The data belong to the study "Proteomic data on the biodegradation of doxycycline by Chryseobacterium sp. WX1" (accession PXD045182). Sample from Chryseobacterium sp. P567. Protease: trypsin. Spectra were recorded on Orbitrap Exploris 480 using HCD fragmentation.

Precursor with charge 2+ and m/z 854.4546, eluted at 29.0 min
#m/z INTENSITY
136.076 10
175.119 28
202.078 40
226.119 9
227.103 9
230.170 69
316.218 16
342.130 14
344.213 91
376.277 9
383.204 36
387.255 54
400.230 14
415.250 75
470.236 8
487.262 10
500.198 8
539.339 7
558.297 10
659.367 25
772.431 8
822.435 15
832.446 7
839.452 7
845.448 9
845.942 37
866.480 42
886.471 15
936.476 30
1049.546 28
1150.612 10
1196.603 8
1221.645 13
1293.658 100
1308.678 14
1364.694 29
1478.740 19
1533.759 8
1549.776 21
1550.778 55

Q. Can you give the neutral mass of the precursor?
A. Mass (neutral) 1706.895 Da, computed as (m/z − 1.00728) × 2.

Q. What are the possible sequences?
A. [TMT6plex]-NAPFYNITASPQR (confidence 99%)

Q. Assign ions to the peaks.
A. 175.119 is y1+, 400.230 is y3+, 487.262 is y4+, 558.297 is y5+, 772.431 is y7+, 886.471 is y8+, 1196.603 is y10+, 1293.658 is y11+, 1364.694 is y12+, 344.213 is b1+, 415.250 is b2+, 659.367 is b4+, 822.435 is b5+, 936.476 is b6+, 1150.612 is b8+, 1221.645 is b9+, 1308.678 is b10+, 383.204 is y3-NH3+, 470.236 is y4-NH3+, 316.218 is a1+, 387.255 is a2+, 845.448 is precursor-H2O++, 845.942 is precursor-NH3++, 226.119 is int. PQ, 136.076 is immonium Y, 230.170 is tag ion

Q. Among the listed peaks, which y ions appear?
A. y1, y3, y4, y5, y7, y8, y10, y11 and y12.